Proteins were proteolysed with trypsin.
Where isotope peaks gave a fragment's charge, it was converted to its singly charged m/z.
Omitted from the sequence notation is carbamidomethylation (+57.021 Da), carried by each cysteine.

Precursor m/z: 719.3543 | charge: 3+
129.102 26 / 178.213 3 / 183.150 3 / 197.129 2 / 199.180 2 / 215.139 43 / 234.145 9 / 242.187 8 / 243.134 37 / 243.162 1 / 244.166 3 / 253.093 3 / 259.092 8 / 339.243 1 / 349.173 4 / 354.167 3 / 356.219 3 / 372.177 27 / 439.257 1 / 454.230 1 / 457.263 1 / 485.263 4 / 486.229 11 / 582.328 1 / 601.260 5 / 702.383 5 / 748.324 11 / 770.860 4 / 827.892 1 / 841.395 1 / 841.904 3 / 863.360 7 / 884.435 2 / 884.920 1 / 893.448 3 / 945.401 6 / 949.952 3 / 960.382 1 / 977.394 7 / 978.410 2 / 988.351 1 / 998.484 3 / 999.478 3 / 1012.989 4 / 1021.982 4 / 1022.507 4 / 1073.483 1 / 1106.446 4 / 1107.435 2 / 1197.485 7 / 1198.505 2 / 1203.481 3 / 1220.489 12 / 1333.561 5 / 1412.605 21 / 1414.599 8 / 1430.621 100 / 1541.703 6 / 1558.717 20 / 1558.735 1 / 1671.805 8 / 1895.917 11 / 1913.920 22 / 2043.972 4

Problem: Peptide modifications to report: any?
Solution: No.

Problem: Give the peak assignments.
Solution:
ion	m/z
y12	1430.621
a2	215.139
b2	243.134
b3	372.177
y1-H2O	129.102
y16	1913.920
y12-H2O	1412.605
y13	1558.717
y10	1220.489
y4	486.229
y16-H2O	1895.917
y6	748.324
y2	234.145
int(IK)	242.187
y14	1671.805
int(EE)	259.092
y7	863.360
y8	977.394
y13-NH3	1541.703
y11	1333.561
y5	601.260
b4	485.263
y13-H2O++	770.860
y17-H2O++	1012.989
y3	349.173
y17++	1021.982
y9	1106.446
int(DH)	253.093
int(EII)	356.219
b3-H2O	354.167
y15-NH3++	884.435
y8-NH3	960.382
y14-NH3++	827.892
a4	457.263
int(PLNE)	454.230

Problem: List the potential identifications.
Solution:
* LEEIIKPLNENDFDHDSK, 99%

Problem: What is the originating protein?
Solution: Uncharacterized protein LOC113492040 (LOC113492040, A0A7E5VA15, Trichoplusia ni), residues 112 to 129.

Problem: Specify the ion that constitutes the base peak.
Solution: The m/z 1430.621 peak is y12, meaning the last 12 residues (PLNENDFDHDSK), charge 1+.

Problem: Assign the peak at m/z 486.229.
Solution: The ion observed at m/z 486.229 is y4. It represents the last 4 residues (HDSK), charge 1+.

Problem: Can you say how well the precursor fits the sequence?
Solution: The m/z should be 719.3551 in theory, so the error is -1.0 ppm.